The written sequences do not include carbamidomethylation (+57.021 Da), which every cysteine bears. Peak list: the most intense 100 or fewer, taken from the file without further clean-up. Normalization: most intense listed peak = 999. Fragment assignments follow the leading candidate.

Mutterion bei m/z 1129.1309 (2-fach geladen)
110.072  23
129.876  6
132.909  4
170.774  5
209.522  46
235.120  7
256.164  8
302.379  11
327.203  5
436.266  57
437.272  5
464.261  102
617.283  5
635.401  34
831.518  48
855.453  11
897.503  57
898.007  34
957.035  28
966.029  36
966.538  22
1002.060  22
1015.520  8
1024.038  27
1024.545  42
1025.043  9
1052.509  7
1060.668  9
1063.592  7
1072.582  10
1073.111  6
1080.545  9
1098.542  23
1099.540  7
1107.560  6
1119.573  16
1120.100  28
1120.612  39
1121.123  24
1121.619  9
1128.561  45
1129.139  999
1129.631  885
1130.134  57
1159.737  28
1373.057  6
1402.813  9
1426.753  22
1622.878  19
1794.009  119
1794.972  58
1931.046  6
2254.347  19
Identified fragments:
| m/z | ion |
|---|---|
| 1129.139 | precursor++ |
| 1129.631 | precursor++ iso1 |
| 1794.009 | y15 |
| 464.261 | b5 |
| 436.266 | a5 |
| 1130.134 | precursor++ iso2 |
| 897.503 | y15++ |
| 831.518 | y7 |
| 966.029 | y16++ |
| 898.007 | y15++ iso1 |
| 635.401 | y5 |
| 1159.737 | y10 |
| 957.035 | y16-H2O++ |
| 110.072 | H immonium |
| 1098.542 | b10 |
| 966.538 | y16++ iso1 |
| 1426.753 | b13 |
| 1622.878 | b15 |
| 855.453 | b8 |
| 1060.668 | y9 |
| 1080.545 | b10-H2O |
| 1402.813 | y12 |
| 256.164 | b3 |
| 1099.540 | b10 iso1 |
| 235.120 | int(HP) |
| 1063.592 | b19++ |
| 1931.046 | y16 |
| 437.272 | a5 iso1 |
| 327.203 | b4 |
Putative peptide: AALAHPFFQDVTKPVPHLRL
Confidence: probable
Also possible: none in contention
Molecular formula: C107H165N29O25
Share of listed intensity explained: 85%
Source protein: Cyclin-dependent kinase 2 (CDK2, P24941)
Organism: Homo sapiens
Precursor neutral mass: 2256.247 Da

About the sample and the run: Organism(s): Homo sapiens. Experimental condition: material: cultured breast cancer cells. Peptide fragmentation: HCD.